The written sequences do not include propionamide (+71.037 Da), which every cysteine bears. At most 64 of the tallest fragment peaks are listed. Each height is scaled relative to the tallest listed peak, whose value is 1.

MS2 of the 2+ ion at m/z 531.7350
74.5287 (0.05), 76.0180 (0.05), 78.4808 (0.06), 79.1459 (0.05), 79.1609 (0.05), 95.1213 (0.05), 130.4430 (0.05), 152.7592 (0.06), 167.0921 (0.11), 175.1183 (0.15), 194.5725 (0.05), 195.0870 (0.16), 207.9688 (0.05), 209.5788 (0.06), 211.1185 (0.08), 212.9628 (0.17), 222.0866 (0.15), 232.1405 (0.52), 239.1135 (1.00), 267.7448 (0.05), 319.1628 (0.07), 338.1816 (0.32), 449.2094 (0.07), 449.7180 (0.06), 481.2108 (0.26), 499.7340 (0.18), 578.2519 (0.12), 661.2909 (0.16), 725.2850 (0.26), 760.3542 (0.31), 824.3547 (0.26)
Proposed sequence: THVM(+15.99)SSGN(+0.98)GR
Estimated confidence: 99%
Error: -0.5 ppm
Organism: Bos taurus
Order not shown by the fragments: S5-N8
Ions assigned:
175.1183  y1
232.1405  y2
578.2519  y6
725.2850  y7
824.3547  y8
481.2108  y9²⁺
239.1135  b2
338.1816  b3
661.2909  y7-CH4SO
760.3542  y8-CH4SO
449.2094  y9-CH4SO²⁺
211.1185  a2
499.7340  prec-CH4SO²⁺

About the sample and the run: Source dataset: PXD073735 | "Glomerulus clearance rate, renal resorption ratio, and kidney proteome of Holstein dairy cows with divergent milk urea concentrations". Material from Bos taurus was analysed. Recorded for this sample: strain: German Holstein; material: kidney cortex and medulla; medium: total mixed ration, 15% crude protein. Protease for the digest: trypsin. These spectra were measured on Q Exactive HF.